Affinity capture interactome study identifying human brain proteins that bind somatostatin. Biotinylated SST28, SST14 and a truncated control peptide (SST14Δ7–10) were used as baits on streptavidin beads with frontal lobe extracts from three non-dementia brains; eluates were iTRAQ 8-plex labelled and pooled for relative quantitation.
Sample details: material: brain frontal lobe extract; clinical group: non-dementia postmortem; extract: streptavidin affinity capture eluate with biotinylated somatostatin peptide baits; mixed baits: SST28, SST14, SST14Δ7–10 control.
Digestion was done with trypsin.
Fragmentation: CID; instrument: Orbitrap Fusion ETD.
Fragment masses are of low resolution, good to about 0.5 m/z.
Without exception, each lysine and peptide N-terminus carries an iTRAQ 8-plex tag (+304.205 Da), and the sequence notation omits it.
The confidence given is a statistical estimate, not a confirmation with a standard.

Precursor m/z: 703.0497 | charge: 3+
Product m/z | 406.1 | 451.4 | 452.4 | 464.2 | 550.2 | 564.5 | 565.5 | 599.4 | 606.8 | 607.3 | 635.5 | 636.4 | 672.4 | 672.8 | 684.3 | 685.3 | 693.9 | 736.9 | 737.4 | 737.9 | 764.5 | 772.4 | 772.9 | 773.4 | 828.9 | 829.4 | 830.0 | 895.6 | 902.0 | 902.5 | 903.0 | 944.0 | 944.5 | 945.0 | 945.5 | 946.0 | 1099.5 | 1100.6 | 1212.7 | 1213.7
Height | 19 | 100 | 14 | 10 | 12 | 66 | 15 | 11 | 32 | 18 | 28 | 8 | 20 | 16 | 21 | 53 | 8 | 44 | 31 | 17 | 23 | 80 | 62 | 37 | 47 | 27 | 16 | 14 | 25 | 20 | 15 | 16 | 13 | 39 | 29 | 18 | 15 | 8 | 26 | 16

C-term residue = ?
Residue: lysine (K).

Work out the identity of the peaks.
451.4 -> y1; 452.4 -> y1 M+1; 550.2 -> b7 2+; 564.5 -> y2; 565.5 -> y2 M+1; 606.8 -> b8 2+; 635.5 -> y3; 636.4 -> y3 M+1; 672.4 -> b9 2+; 736.9 -> b10 2+; 764.5 -> y4; 772.4 -> b11 2+; 828.9 -> b12 2+; 895.6 -> y5; 1099.5 -> b7; 1100.6 -> b7 M+1; 1212.7 -> b8; 1213.7 -> b8 M+1

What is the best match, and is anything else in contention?
* SYLNMDAIMEAIK - high, 99%

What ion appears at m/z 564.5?
The peak at m/z 564.5 belongs to y2, i.e. the last 2 residues (IK), charge 1+.